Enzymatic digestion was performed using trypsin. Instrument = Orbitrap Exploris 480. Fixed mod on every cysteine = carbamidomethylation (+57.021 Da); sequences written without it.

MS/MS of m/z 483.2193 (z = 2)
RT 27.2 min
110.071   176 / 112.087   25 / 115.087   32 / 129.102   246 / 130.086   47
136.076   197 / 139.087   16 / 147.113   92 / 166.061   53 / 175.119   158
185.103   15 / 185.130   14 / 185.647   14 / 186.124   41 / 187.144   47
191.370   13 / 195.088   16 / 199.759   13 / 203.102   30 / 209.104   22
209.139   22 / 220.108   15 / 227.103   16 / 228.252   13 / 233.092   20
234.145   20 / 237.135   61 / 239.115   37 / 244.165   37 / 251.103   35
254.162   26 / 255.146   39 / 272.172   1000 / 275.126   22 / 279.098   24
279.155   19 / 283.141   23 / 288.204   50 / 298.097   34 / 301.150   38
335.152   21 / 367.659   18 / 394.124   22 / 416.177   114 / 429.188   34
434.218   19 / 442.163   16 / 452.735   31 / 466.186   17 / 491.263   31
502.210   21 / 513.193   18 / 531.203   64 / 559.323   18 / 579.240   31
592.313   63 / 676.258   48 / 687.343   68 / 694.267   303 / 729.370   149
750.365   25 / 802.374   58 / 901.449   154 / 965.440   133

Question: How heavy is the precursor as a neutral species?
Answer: Mass (neutral) 964.424 Da, computed as (m/z − 1.00728) × 2.

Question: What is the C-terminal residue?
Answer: R = arginine.

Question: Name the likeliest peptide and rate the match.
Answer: {"YDDGKDPR": "high"}

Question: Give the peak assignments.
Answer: 112.087 [immonium R-17], 136.076 [immonium Y], 175.119 [y1], 186.124 [int(GK)], 251.103 [a2], 254.162 [y2-18], 255.146 [y2-17], 272.172 [y2], 279.098 [b2], 301.150 [int(DGK)], 394.124 [b3], 416.177 [int(DDGK)], 579.240 [b5], 676.258 [b6-18], 687.343 [y6], 694.267 [b6], 802.374 [y7]

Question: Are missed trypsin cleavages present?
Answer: The missed-cleavage count is 1, with no cut after K5.

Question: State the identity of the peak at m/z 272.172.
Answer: That's y2 at m/z 272.172, in other words the last 2 residues (PR), charge 1+.